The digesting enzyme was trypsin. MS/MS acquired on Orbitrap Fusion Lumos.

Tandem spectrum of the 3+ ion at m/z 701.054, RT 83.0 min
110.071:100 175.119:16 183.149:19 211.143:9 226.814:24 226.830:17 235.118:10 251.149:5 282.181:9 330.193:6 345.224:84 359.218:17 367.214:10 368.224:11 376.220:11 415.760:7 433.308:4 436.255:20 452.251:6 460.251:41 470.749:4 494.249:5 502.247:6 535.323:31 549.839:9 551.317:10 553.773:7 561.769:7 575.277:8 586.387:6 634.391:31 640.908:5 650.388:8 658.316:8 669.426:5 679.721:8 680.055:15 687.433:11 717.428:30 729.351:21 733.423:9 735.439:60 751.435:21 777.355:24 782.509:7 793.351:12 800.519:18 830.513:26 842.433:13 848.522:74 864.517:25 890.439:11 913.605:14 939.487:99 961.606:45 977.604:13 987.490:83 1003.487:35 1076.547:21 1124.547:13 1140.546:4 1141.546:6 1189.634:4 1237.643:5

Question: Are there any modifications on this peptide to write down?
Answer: Yes, record a TMTpro tag on the N-terminus and oxidation on M11.

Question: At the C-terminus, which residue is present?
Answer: Arginine, R.

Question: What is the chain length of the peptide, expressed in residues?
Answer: Number of residues: 16.

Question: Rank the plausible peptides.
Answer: [TMTpro]-MVVTLIHPIAM[Oxidation]DDGLR
Confidence in the match: 0.98
Not ruled out: none

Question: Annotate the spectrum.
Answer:
175.12,y1
345.22,y3
460.25,y4
575.28,y5
793.35,y7
1003.49,y9
502.25,y9^2
1140.55,y10
436.26,b1
535.32,b2
634.39,b3
735.44,b4
848.52,b5
961.61,b6
549.84,b7^2
658.32,y6-64
729.35,y7-64
842.43,y8-64
939.49,y9-64
1076.55,y10-64
561.77,y10-18^2
1189.63,y11-64
717.43,b4-18
830.51,b5-18
679.72,precursor-64^3
183.15,internal-PI-28
211.14,internal-PI
235.12,internal-HP
251.15,internal-IH
282.18,internal-PIA
110.07,immonium H
680.06,precursor-64^3+i
1141.55,y10+i

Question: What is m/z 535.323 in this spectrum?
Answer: Peak at m/z 535.323, assigned b2: the first 2 residues (MV), charge 1+.

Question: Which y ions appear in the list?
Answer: y1, y3, y4, y5, y7, y9 and y10.

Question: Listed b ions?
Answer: b1, b2, b3, b4, b5, b6 and b7.

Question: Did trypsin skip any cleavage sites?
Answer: None were missed.